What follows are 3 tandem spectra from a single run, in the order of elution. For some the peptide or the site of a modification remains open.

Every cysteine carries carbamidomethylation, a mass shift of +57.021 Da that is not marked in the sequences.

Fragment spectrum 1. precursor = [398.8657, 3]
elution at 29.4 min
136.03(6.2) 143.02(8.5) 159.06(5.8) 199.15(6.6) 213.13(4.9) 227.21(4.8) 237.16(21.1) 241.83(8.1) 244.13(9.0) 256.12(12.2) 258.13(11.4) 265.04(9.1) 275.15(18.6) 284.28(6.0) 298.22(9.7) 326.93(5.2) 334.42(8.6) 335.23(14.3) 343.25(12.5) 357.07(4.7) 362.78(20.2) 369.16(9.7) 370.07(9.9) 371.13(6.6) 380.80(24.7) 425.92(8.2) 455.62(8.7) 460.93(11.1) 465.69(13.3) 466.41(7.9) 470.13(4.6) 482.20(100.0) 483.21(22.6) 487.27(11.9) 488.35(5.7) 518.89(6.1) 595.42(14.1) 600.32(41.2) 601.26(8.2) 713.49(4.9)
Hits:
- HHPDLIFCR - 80%
Ions assigned:
482.20 → y3+
600.32 → b5+
483.21 → y3+ isotope
275.15 → b2+
335.23 → y2+
595.42 → y4+
487.27 → b4+
460.93 → y7++
298.22 → y4++
244.13 → b4++
601.26 → b5+ isotope
241.83 → y3++
713.49 → b6+

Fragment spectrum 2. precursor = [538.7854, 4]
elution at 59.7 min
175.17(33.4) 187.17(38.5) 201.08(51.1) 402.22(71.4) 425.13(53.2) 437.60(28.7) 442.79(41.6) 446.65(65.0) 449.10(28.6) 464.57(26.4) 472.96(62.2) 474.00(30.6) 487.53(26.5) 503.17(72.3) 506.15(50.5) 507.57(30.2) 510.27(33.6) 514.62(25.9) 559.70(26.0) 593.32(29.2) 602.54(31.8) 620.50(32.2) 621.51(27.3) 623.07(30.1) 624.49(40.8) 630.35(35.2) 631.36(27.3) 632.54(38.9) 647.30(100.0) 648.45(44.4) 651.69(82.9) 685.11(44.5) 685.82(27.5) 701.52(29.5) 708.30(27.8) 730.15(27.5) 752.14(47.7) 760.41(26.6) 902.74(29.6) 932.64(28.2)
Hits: no confident match

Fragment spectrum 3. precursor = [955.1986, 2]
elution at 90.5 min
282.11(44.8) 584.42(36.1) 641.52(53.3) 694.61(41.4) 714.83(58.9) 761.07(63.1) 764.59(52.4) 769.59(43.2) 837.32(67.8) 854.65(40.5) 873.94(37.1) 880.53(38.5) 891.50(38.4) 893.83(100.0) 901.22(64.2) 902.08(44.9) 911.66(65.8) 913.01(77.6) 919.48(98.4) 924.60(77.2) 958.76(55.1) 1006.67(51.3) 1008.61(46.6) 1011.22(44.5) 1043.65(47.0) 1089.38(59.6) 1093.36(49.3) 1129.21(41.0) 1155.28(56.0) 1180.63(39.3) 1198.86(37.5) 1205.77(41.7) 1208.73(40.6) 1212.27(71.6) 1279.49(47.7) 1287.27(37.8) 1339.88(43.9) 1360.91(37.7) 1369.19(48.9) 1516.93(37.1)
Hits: unassigned

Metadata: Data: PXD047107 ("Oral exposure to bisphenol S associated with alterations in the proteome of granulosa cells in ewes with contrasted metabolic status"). In terms of species, the sample is from Ovis aries. Conditions of this sample: strain: Ile-de-France; material: granulosa cells from preovulatory follicles; fraction: gel band 4. Protease: trypsin. MS used: LTQ Orbitrap Velos. Fragments were measured at unit resolution, so match them within 0.5 m/z.